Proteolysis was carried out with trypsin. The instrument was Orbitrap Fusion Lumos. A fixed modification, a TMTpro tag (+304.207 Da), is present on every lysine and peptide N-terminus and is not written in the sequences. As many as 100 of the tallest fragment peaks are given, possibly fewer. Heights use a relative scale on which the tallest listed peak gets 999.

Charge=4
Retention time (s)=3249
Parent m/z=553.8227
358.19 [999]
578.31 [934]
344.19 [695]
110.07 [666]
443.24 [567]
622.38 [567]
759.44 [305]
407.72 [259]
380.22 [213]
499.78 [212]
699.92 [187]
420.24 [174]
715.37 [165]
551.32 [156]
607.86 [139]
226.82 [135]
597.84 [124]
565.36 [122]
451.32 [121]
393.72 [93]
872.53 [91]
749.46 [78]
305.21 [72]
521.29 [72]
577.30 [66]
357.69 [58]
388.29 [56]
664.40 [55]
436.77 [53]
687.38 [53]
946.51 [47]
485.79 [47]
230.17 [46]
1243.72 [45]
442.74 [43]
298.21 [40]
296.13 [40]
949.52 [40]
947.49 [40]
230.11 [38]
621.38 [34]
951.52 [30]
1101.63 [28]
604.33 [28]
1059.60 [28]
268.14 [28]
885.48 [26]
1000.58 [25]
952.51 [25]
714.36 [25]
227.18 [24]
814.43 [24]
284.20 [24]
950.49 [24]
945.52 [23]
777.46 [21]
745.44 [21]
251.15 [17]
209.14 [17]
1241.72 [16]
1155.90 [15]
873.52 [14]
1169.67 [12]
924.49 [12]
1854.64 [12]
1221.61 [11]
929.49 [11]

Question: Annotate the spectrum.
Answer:
mz,ion
451.32,y1 +K
565.36,y2 +N
622.38,y3 +G
759.44,y4 +H
380.22,y4²⁺
872.53,y5 +L
436.77,y5²⁺
1000.58,y6 +Q
1101.63,y7 +T
551.32,y7²⁺
607.86,y8²⁺ +I
664.40,y9²⁺ +I
699.92,y10²⁺ +A
749.46,y11²⁺ +V
420.24,b1 +D
521.29,b2 +T
578.31,b3 +G
715.37,b4 +H
358.19,b4²⁺
814.43,b5 +V
407.72,b5²⁺
885.48,b6 +A
443.24,b6²⁺
499.78,b7²⁺ +I
597.84,b9-H2O²⁺
687.38,a4
227.18,internal II
230.11,internal TQ
251.15,internal LH
284.20,internal VAI
296.13,internal TGH
298.21,internal AII
110.07,imm. H
305.21,tag ion

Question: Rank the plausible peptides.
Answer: DTGHVAIITQLHGNK
Est. probability: 99%

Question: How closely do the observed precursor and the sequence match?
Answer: Error in ppm: -0.2 (calculated m/z 553.8228).